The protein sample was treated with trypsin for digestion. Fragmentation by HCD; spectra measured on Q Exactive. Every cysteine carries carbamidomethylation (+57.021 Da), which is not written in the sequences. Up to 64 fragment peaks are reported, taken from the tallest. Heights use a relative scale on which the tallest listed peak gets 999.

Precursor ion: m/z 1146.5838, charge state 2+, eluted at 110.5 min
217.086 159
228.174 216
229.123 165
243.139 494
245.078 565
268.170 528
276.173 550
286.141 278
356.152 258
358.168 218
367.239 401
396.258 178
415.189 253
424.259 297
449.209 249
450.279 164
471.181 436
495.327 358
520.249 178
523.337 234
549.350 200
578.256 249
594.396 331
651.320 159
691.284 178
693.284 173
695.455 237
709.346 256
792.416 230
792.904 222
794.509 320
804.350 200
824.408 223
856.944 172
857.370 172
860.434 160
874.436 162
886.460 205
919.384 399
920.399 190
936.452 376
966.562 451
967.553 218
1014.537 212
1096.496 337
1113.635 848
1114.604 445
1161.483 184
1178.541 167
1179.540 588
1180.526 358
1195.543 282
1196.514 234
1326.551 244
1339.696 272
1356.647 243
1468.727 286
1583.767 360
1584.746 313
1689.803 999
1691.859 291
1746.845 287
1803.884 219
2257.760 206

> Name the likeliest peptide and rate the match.
VKPAVVTVGDFPEEDYGLDEI (prob. 0.99)

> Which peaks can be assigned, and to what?
228.174 -> b2 | 243.139 -> y2-H2O | 286.141 -> int. GLD | 358.168 -> y3-H2O | 396.258 -> b4 | 495.327 -> b5 | 594.396 -> b6 | 695.455 -> b7 | 709.346 -> y6 | 792.416 -> b15++ | 794.509 -> b8 | 966.562 -> b10 | 1113.635 -> b11 | 1161.483 -> y10-H2O | 1326.551 -> y11 | 1583.767 -> b15 | 1746.845 -> b16 | 1803.884 -> b17

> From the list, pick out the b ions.
b2, b4, b5, b6, b7, b8, b10, b11, b15, b16 and b17.